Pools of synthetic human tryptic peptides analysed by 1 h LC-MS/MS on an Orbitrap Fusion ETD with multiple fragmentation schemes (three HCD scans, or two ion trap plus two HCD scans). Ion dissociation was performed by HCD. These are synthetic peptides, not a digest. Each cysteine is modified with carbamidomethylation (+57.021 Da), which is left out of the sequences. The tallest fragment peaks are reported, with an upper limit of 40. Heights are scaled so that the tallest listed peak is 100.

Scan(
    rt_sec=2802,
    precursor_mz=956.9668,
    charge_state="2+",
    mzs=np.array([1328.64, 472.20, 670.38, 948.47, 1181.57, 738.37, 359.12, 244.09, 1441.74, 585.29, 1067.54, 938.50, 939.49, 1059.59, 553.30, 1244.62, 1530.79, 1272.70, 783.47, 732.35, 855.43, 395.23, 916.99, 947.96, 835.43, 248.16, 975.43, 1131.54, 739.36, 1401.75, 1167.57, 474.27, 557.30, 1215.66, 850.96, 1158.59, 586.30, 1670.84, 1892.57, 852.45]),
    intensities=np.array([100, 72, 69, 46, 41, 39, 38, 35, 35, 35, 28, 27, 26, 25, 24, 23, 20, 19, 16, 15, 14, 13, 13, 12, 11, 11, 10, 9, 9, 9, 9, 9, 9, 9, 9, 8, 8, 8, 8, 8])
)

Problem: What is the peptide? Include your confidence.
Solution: NEDLIFNESLGQGTFTK
Assignment confidence: confident

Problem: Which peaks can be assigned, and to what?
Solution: 248.16 y2 +TK | 395.23 y3 +F | 553.30 y5 +GT | 738.37 y7 +GQ | 938.50 y9 +SL | 1067.54 y10 +E | 1181.57 y11 +N | 1328.64 y12 +F | 1441.74 y13 +I | 835.43 y15++ +DL | 244.09 b2 +NE | 359.12 b3 +D | 472.20 b4 +L | 585.29 b5 +I | 732.35 b6 +F | 975.43 b8 +NE | 947.96 precursor-H2O++ | 948.47 precursor-NH3++

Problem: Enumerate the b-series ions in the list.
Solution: b2, b3, b4, b5, b6 and b8.